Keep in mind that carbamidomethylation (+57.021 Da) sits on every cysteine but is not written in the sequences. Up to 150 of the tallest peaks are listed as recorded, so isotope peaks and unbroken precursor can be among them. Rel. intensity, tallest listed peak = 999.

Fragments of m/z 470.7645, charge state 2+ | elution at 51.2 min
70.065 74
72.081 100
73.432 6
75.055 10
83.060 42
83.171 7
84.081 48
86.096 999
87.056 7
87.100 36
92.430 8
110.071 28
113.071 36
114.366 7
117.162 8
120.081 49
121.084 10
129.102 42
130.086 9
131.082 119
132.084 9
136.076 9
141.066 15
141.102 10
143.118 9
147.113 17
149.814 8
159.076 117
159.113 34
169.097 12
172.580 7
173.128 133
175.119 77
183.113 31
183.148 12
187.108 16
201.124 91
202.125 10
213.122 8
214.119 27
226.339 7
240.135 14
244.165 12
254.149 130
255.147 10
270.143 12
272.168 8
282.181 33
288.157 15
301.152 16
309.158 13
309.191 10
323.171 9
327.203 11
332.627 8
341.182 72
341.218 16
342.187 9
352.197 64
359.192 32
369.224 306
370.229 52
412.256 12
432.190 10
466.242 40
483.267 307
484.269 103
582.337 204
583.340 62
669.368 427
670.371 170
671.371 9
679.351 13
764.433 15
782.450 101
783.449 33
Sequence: ASLSVNPPR, very high
Chemical formula: C40H69N13O13
Precursor mass error: +0.7 ppm
Bond coverage: 6 of 8
Protein: Cytosol aminopeptidase (pepA, O25294)
Protein positions: 230-238
Neutral mass: 939.514 Da
Residues whose order the peaks leave open: A1-S2, L3-S4
Fragment matches: 70.07 [immonium P], 72.08 [immonium V], 86.10 [immonium L/I], 87.06 [immonium N], 87.10 [immonium L/I iso1], 131.08 [a2], 132.08 [a2 iso1], 141.07 [b2-18], 159.08 [b2], 159.11 [internal SV-28], 169.10 [internal SV-18], 173.13 [internal SL-28], 175.12 [y1], 183.11 [internal SL-18], 187.11 [internal SV], 201.12 [internal SL], 202.13 [internal SL iso1], 214.12 [internal VN], 244.17 [a3], 254.15 [b3-18], 255.15 [y2-17], 270.14 [internal SLS-18], 272.17 [y2], 288.16 [internal SLS], 301.15 [internal SVN], 309.16 [internal NPP], 341.18 [b4-18], 342.19 [b4-18 iso1], 352.20 [y3-17], 359.19 [b4], 369.22 [y3], 370.23 [y3 iso1], 466.24 [y4-17], 483.27 [y4], 484.27 [y4 iso1], 582.34 [y5], 583.34 [y5 iso1], 782.45 [y7], 783.45 [y7 iso1]

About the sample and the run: Sample conditions: organism: Helicobacter pylori. The protease used was trypsin.